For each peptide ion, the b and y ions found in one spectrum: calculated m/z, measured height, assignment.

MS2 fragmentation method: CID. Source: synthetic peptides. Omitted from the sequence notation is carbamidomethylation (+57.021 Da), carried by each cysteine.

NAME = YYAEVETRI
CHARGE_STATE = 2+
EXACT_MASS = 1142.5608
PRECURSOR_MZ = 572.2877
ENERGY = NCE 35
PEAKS
1. 288.203[0.04] (y2)
2. 327.134[0.39] (b2)
3. 389.251[0.12] (y3)
4. 398.171[0.16] (b3)
5. 409.224[0.01] (y7++)
6. 490.756[0.03] (y8++)
7. 506.740[1.00] (b8++)
8. 518.293[0.37] (y4)
9. 527.214[0.18] (b4)
10. 617.362[0.33] (y5)
11. 626.282[0.16] (b5)
12. 746.404[0.26] (y6)
13. 755.325[0.06] (b6)
14. 817.441[0.98] (y7)
15. 856.372[0.02] (b7)
16. 980.505[0.02] (y8)
17. 1012.473[0.10] (b8)

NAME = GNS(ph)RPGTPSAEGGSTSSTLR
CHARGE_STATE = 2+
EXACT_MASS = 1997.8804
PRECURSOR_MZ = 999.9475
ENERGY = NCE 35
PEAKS
1. 339.070[0.01] (b3)
2. 389.251[0.02] (y3)
3. 476.283[0.07] (y4)
4. 495.171[0.15] (b4)
5. 497.744[0.01] (y10++)
6. 563.315[0.07] (y5)
7. 592.224[0.01] (b5)
8. 596.243[0.01] (b12++)
9. 624.754[0.03] (b13++)
10. 649.245[0.02] (b6)
11. 664.362[0.06] (y6)
12. 668.270[0.01] (b14++)
13. 704.339[0.02] (y15++)
14. 718.794[0.01] (b15++)
15. 750.293[0.06] (b7)
16. 751.394[0.06] (y7)
17. 752.866[0.04] (y16++)
18. 762.310[0.02] (b16++)
19. 805.826[0.02] (b17++)
20. 808.416[0.10] (y8)
21. 830.916[1.00] (y17++)
22. 847.346[0.06] (b8)
23. 856.350[0.08] (b18++)
24. 865.437[0.90] (y9)
25. 912.892[0.05] (b19++)
26. 914.415[0.36] (y18++)
27. 934.378[0.22] (b9)
28. 971.437[0.13] (y19++)
29. 1065.517[0.06] (y11)
30. 1134.458[0.18] (b11)
31. 1152.549[0.04] (y12)
32. 1191.479[0.04] (b12)
33. 1248.500[0.03] (b13)
34. 1249.602[0.30] (y13)
35. 1335.532[0.01] (b14)
36. 1350.650[0.03] (y14)
37. 1407.671[0.03] (y15)
38. 1436.580[0.01] (b15)
39. 1504.724[0.42] (y16)
40. 1523.612[0.02] (b16)
41. 1824.776[0.05] (b19)

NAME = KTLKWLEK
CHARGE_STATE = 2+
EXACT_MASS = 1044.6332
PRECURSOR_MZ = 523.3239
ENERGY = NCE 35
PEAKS
1. 230.150[0.04] (b2)
2. 276.155[0.08] (y2)
3. 343.234[0.08] (b3)
4. 389.239[0.08] (y3)
5. 408.753[0.16] (y6++)
6. 450.271[0.28] (b7++)
7. 459.276[0.44] (y7++)
8. 471.329[0.20] (b4)
9. 575.319[0.28] (y4)
10. 657.408[0.08] (b5)
11. 703.414[0.28] (y5)
12. 770.492[0.16] (b6)
13. 816.498[0.48] (y6)
14. 899.535[0.64] (b7)
15. 917.545[1.00] (y7)

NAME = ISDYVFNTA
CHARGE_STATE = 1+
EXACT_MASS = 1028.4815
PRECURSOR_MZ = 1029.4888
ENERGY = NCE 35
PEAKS
1. 452.214[0.09] (y4)
2. 479.214[0.03] (b4)
3. 551.282[0.08] (y5)
4. 578.282[0.39] (b5)
5. 714.346[0.05] (y6)
6. 725.350[0.55] (b6)
7. 829.373[0.04] (y7)
8. 839.393[0.71] (b7)
9. 940.441[1.00] (b8)

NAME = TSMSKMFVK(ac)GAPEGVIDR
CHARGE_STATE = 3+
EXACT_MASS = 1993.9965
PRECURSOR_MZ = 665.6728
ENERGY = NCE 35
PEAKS
1. 290.146[0.01] (y2)
2. 393.211[0.48] (y7++)
3. 403.230[0.06] (y3)
4. 407.159[0.02] (b4)
5. 428.730[0.04] (y8++)
6. 457.241[0.03] (y9++)
7. 502.298[0.04] (y4)
8. 535.254[0.06] (b5)
9. 541.772[0.11] (b9++)
10. 542.293[0.19] (y10++)
11. 559.320[0.13] (y5)
12. 570.283[0.12] (b10++)
13. 591.828[0.18] (y11++)
14. 605.802[0.69] (b11++)
15. 654.328[0.10] (b12++)
16. 688.362[0.04] (y6)
17. 718.849[0.06] (b13++)
18. 730.882[0.02] (y13++)
19. 747.360[0.02] (b14++)
20. 785.415[1.00] (y7)
21. 794.929[0.03] (y14++)
22. 796.894[0.07] (b15++)
23. 813.363[0.06] (b7)
24. 838.445[0.08] (y15++)
25. 853.436[0.03] (b16++)
26. 856.452[0.04] (y8)
27. 903.966[0.23] (y16++)
28. 912.432[0.10] (b8)
29. 913.474[0.23] (y9)
30. 947.482[0.03] (y17++)
31. 1082.537[0.05] (b9)
32. 1083.579[0.03] (y10)
33. 1139.559[0.02] (b10)
34. 1210.596[0.21] (b11)

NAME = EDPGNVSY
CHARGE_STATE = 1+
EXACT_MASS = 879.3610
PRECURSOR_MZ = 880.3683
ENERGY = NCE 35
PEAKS
1. 269.113[0.07] (y2)
2. 368.182[0.11] (y3)
3. 482.225[0.01] (y4)
4. 513.194[0.03] (b5)
5. 612.262[0.57] (b6)
6. 636.299[1.00] (y6)
7. 699.294[0.33] (b7)

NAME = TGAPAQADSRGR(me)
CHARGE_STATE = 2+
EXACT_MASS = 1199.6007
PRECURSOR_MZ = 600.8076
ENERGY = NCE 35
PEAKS
1. 189.135[0.03] (y1)
2. 230.114[0.03] (b3)
3. 246.156[0.06] (y2)
4. 327.166[0.03] (b4)
5. 398.203[0.05] (b5)
6. 402.257[0.04] (y3)
7. 437.728[0.02] (y8++)
8. 478.233[0.45] (b10++)
9. 486.254[0.79] (y9++)
10. 489.289[1.00] (y4)
11. 506.744[0.02] (b11++)
12. 521.773[0.24] (y10++)
13. 526.262[0.07] (b6)
14. 550.284[0.10] (y11++)
15. 675.353[0.07] (y6)
16. 712.326[0.33] (b8)
17. 803.412[0.03] (y7)
18. 955.459[0.11] (b10)
19. 971.502[0.03] (y9)
20. 1012.481[0.13] (b11)

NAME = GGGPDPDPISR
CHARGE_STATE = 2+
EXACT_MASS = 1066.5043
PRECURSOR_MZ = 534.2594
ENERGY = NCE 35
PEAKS
1. 175.119[0.02] (y1)
2. 262.151[0.05] (y2)
3. 269.124[0.02] (b4)
4. 342.687[0.03] (y6++)
5. 384.151[0.43] (b5)
6. 400.201[0.02] (y7++)
7. 448.727[0.49] (y8++)
8. 472.288[0.27] (y4)
9. 477.238[0.57] (y9++)
10. 481.204[0.01] (b6)
11. 505.749[0.04] (y10++)
12. 587.315[0.03] (y5)
13. 596.231[0.15] (b7)
14. 684.367[1.00] (y6)
15. 799.394[0.05] (y7)
16. 806.368[0.07] (b9)
17. 893.400[0.03] (b10)
18. 896.447[0.02] (y8)

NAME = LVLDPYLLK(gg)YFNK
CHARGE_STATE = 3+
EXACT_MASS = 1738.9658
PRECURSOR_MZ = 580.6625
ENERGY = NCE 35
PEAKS
1. 213.160[0.05] (b2)
2. 408.224[0.01] (y3)
3. 571.287[0.02] (y4)
4. 650.358[0.12] (y9++)
5. 707.872[0.04] (y10++)
6. 764.414[1.00] (y11++)
7. 813.425[0.04] (y5)
8. 814.471[0.05] (b7)

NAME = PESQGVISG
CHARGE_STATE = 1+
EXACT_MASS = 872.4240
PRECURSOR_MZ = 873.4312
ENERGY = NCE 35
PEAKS
1. 314.135[0.11] (b3)
2. 442.193[0.20] (b4)
3. 499.215[0.05] (b5)
4. 560.304[0.05] (y6)
5. 598.283[0.76] (b6)
6. 647.336[0.14] (y7)
7. 711.367[1.00] (b7)
8. 776.378[0.02] (y8)
9. 798.399[0.53] (b8)

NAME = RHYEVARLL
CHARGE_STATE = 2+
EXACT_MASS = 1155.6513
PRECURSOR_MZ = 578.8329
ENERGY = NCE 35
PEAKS
1. 236.666[0.02] (y4++)
2. 245.186[0.45] (y2)
3. 286.200[0.05] (y5++)
4. 294.167[0.18] (b2)
5. 343.174[0.09] (b5++)
6. 350.721[0.14] (y6++)
7. 378.693[0.09] (b6++)
8. 401.287[0.09] (y3)
9. 432.253[0.30] (y7++)
10. 457.231[1.00] (b3)
11. 472.324[0.09] (y4)
12. 500.782[0.39] (y8++)
13. 513.286[0.82] (b8++)
14. 571.393[0.64] (y5)
15. 586.273[0.20] (b4)
16. 685.342[0.16] (b5)
17. 700.435[0.09] (y6)
18. 756.379[0.16] (b6)
19. 863.499[0.41] (y7)
20. 1000.557[0.70] (y8)